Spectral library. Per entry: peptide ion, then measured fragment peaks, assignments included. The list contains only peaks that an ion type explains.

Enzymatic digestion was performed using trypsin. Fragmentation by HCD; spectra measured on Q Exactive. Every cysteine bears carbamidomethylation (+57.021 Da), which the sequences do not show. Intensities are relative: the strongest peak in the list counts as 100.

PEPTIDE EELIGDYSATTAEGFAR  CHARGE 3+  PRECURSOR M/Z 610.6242
136.076 100 Imm-Y
155.081 20 int AT-18
173.092 18 int AT
175.119 53 y1
231.097 18 a2
259.092 30 b2
354.167 22 b3-18
372.176 20 b3
450.247 51 y4
579.289 62 y5
650.326 65 y6
751.373 58 y7
852.419 40 y8
923.459 20 y9
How sure: almost certain, 99%

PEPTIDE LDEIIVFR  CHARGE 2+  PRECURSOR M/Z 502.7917
72.082 7 Imm-V
84.045 4 Imm-E-18
86.097 100 Imm-L/I
102.055 6 Imm-E
120.081 5 Imm-F
175.119 17 y1
201.123 25 a2
215.139 7 int EI-28
229.118 47 b2
243.133 4 int EI
245.077 9 int DE
305.160 4 y2-17
322.187 12 y2
340.149 3 b3-18
358.160 31 b3
421.255 25 y3
443.247 4 a4
471.246 6 b4
534.339 63 y4
647.424 30 y5
758.455 4 y6-18
776.463 42 y6
891.492 28 y7
How sure: almost certain, 99%

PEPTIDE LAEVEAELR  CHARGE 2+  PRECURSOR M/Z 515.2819
72.082 15 Imm-V
84.045 6 Imm-E-18
86.097 100 Imm-L/I
102.055 14 Imm-E
157.134 56 a2
175.119 30 y1
185.128 66 b2
201.087 13 int AE
288.203 16 y2
314.170 26 b3
417.244 7 y3
488.282 25 y4
617.326 39 y5
716.393 40 y6
845.435 51 y7
916.473 20 y8
How sure: almost certain, 99%